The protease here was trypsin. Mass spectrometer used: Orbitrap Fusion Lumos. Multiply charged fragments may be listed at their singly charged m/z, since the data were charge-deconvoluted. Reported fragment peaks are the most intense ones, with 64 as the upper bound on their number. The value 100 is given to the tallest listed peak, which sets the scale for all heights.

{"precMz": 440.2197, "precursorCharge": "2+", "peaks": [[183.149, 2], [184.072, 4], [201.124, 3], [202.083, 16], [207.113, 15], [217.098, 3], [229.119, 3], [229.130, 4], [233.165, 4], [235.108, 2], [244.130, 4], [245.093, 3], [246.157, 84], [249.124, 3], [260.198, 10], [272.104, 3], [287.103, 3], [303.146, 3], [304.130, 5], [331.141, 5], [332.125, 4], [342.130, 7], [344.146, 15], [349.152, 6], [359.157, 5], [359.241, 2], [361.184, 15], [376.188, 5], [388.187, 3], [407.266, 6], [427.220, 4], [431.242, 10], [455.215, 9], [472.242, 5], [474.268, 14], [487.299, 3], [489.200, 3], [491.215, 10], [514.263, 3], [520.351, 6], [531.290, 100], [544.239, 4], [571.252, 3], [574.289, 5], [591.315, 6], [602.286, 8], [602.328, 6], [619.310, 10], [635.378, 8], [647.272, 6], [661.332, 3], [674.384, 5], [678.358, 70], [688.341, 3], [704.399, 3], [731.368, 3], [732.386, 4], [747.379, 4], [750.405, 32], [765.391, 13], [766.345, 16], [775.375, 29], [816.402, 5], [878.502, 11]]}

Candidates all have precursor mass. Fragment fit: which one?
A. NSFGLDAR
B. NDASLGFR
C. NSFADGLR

Candidate A.

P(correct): 99%
Fragment ions: 531.290 is y5 | 246.157 is y2 | 678.358 is y6 | 202.083 is b2 | 361.184 is y3 | 207.113 is SF-CO internal | 474.268 is y4 | 765.391 is y7 | 349.152 is b3 | 331.141 is b3-H2O | 747.379 is y7-H2O | 184.072 is b2-H2O | 229.130 is y2-NH3 | 332.125 is b3-NH3 | 217.098 is SF-H2O internal | 661.332 is y6-NH3 | 229.119 is LD internal | 201.124 is LD-CO internal | 514.263 is y5-NH3 | 235.108 is SF internal